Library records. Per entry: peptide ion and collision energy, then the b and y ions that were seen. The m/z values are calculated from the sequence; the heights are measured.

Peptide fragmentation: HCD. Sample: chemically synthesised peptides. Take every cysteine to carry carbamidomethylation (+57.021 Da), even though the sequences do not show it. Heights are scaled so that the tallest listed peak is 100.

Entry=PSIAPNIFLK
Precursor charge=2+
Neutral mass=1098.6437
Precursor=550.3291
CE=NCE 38
• [147.113, 27] (y1)
• [185.092, 100] (b2)
• [260.197, 21] (y2)
• [298.176, 34] (b3)
• [366.226, 5] (y6 2+)
• [369.213, 17] (b4)
• [407.265, 41] (y3)
• [466.266, 1] (b5)
• [520.349, 13] (y4)
• [580.309, 16] (b6)
• [634.392, 8] (y5)
• [693.393, 10] (b7)
• [731.445, 85] (y6)
• [802.482, 45] (y7)
• [840.461, 1] (b8)
• [915.566, 18] (y8)
• [1002.598, 32] (y9)

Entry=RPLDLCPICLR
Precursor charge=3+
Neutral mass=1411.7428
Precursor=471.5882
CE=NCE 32
• [175.119, 7] (y1)
• [241.640, 1] (b4 2+)
• [254.161, 2] (b2)
• [288.203, 2] (y2)
• [298.182, 3] (b5 2+)
• [329.689, 15] (y5 2+)
• [367.245, 2] (b3)
• [378.197, 2] (b6 2+)
• [409.704, 1] (y6 2+)
• [448.234, 22] (y3)
• [482.272, 69] (b4)
• [483.266, 14] (b8 2+)
• [561.318, 13] (y4)
• [595.356, 44] (b5)
• [658.370, 100] (y5)
• [755.387, 12] (b6)
• [818.401, 3] (y6)
• [965.524, 1] (b8)

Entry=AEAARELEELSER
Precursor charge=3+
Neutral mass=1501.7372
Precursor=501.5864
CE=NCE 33
• [175.119, 7] (y1)
• [201.087, 17] (b2)
• [252.642, 1] (y4 2+)
• [272.124, 2] (b3)
• [304.162, 2] (y2)
• [391.194, 14] (y3)
• [435.719, 1] (b8 2+)
• [499.262, 1] (b5)
• [504.278, 11] (y4)
• [580.799, 3] (y9 2+)
• [600.299, 1] (b11 2+)
• [616.318, 14] (y10 2+)
• [628.305, 4] (b6)
• [633.320, 13] (y5)
• [651.836, 100] (y11 2+)
• [716.357, 18] (y12 2+)
• [741.389, 3] (b7)
• [762.363, 7] (y6)
• [870.432, 4] (b8)
• [875.447, 3] (y7)
• [999.474, 4] (b9)
• [1004.490, 2] (y8)

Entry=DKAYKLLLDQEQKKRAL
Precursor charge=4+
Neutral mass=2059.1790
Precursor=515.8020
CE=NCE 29
• [132.102, 51] (y1)
• [203.139, 6] (y2)
• [244.129, 14] (b2)
• [315.166, 9] (b3)
• [359.240, 7] (y3)
• [360.208, 12] (b6 2+)
• [416.750, 10] (b7 2+)
• [447.933, 8] (y11 3+)
• [485.628, 7] (y12 3+)
• [500.799, 23] (y8 2+)
• [528.326, 13] (y13 3+)
• [558.312, 53] (y9 2+)
• [582.681, 9] (y14 3+)
• [606.360, 90] (y15 3+)
• [614.854, 100] (y10 2+)
• [671.396, 67] (y11 2+)
• [719.409, 8] (b6)
• [727.938, 39] (y12 2+)
• [791.986, 11] (y13 2+)

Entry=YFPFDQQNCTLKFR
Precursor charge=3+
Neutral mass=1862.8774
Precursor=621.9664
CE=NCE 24
• [311.139, 9] (b2)
• [322.187, 1] (y2)
• [450.282, 1] (y3)
• [469.747, 1] (y7 2+)
• [597.806, 2] (y9 2+)
• [655.320, 8] (y10 2+)
• [728.854, 8] (y11 2+)
• [777.380, 100] (y12 2+)
• [850.914, 3] (y13 2+)

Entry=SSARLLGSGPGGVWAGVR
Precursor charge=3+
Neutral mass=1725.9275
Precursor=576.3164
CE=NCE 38
• [175.071, 3] (b2)
• [175.119, 27] (y1)
• [258.150, 2] (b5 2+)
• [274.187, 3] (y2)
• [294.666, 1] (y5 2+)
• [331.209, 25] (y3)
• [402.246, 42] (y4)
• [415.230, 1] (b9 2+)
• [449.748, 10] (y9 2+)
• [492.267, 1] (b11 2+)
• [515.294, 9] (b5)
• [570.312, 4] (b13 2+)
• [588.325, 100] (y5)
• [628.378, 13] (b6)
• [663.352, 2] (b14 2+)
• [685.399, 12] (b7)
• [687.394, 18] (y6)
• [741.420, 2] (y15 2+)
• [744.415, 41] (y7)
• [772.431, 11] (b8)
• [776.939, 5] (y16 2+)
• [801.437, 90] (y8)
• [829.453, 52] (b9)
• [898.489, 13] (y9)
• [955.511, 7] (y10)
• [983.527, 4] (b11)
• [1040.548, 21] (b12)
• [1042.543, 3] (y11)
• [1099.564, 2] (y12)
• [1139.617, 4] (b13)

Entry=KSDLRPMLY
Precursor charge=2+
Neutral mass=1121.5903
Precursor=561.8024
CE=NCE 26
• [182.081, 21] (y1)
• [216.134, 4] (b2)
• [295.165, 6] (y2)
• [331.161, 14] (b3)
• [414.723, 5] (b7 2+)
• [471.265, 44] (b8 2+)
• [523.258, 9] (y4)
• [600.346, 8] (b5)
• [679.360, 6] (y5)
• [792.444, 35] (y6)
• [828.440, 6] (b7)
• [907.471, 24] (y7)
• [941.524, 11] (b8)
• [994.503, 100] (y8)

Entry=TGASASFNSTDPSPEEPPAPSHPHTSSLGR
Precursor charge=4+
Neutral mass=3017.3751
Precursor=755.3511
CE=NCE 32
• [159.076, 4] (b2)
• [175.119, 1] (y1)
• [230.114, 3] (b3)
• [232.140, 1] (y2)
• [317.146, 2] (b4)
• [345.224, 1] (y3)
• [360.184, 1] (y10 3+)
• [379.201, 1] (y7 2+)
• [388.183, 2] (b5)
• [427.728, 7] (y8 2+)
• [432.257, 1] (y4)
• [448.565, 3] (y13 3+)
• [480.916, 25] (y14 3+)
• [496.257, 2] (y9 2+)
• [519.289, 2] (y5)
• [539.773, 1] (y10 2+)
• [588.299, 20] (y11 2+)
• [599.296, 11] (y17 3+)
• [620.336, 4] (y6)
• [622.283, 2] (b7)
• [623.818, 6] (y12 2+)
• [628.306, 1] (y18 3+)
• [660.657, 1] (y19 3+)
• [672.344, 25] (y13 2+)
• [720.871, 100] (y14 2+)
• [736.326, 2] (b8)
• [757.395, 2] (y7)
• [785.392, 4] (y15 2+)
• [800.356, 1] (b24 3+)
• [823.358, 1] (b9)
• [849.913, 3] (y16 2+)
• [854.448, 18] (y8)
• [898.440, 12] (y17 2+)
• [924.406, 1] (b10)
• [941.956, 2] (y18 2+)
• [990.482, 3] (y19 2+)
• [991.507, 3] (y9)
• [1039.433, 7] (b11)
• [1078.539, 1] (y10)
• [1175.592, 6] (y11)
• [1223.517, 4] (b13)
• [1246.629, 2] (y12)
• [1343.682, 2] (y13)
• [1440.734, 1] (y14)
• [1449.613, 1] (b15)
• [1578.655, 1] (b16)